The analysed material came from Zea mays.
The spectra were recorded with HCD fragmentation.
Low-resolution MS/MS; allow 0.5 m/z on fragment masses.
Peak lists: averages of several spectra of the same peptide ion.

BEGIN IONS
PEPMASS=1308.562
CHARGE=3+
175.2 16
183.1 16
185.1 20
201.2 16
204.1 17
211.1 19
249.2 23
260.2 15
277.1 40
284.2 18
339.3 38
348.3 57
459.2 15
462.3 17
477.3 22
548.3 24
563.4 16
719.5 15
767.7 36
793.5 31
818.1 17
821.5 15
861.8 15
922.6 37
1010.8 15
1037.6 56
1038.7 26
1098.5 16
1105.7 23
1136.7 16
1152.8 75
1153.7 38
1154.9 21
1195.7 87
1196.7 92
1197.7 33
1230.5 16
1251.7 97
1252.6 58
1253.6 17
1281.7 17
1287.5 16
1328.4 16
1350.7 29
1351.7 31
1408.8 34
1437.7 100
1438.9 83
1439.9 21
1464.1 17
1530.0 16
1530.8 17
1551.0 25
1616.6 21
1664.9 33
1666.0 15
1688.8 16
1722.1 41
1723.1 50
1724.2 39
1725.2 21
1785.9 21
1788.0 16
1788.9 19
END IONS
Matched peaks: 175.2 [y1 +R] | 563.4 [y5] | 793.5 [y7 +TE] | 922.6 [y8 +E] | 1037.6 [y9 +D] | 1152.8 [y10 +D] | 1251.7 [y11 +V] | 1350.7 [y12 +V] | 1437.7 [y13 +S] | 719.5 [y13²⁺] | 1551.0 [y14 +I] | 1664.9 [y15 +N] | 1105.7 [y19²⁺] | 1230.5 [y21²⁺ +HL] | 1408.8 [y24²⁺ +C[Carbamidomethyl]PV] | 1688.8 [y29²⁺] | 1788.9 [y31²⁺ +EA] | 277.1 [b2 +M[Oxidation]E] | 348.3 [b3 +A] | 477.3 [b4 +E] | 548.3 [b5 +A] | 1287.5 [b22²⁺] | 459.2 [b4-H2O] | 1328.4 [b23-H2O²⁺] | 249.2 [a2] | 1038.7 [y9 13C] | 1153.7 [y10 13C] | 1252.6 [y11 13C] | 1351.7 [y12 13C] | 1438.9 [y13 13C] | 1666.0 [y15 13C]
Potential peptides: {"M[Oxidation]EAEASTENEC[Carbamidomethyl]PVHLDN[Deamidated]EWNISVVDDETETSSIR": 0.55, "M[Oxidation]EAEASTENEC[Carbamidomethyl]PVHLDNEWN[Deamidated]ISVVDDETETSSIR": 0.40}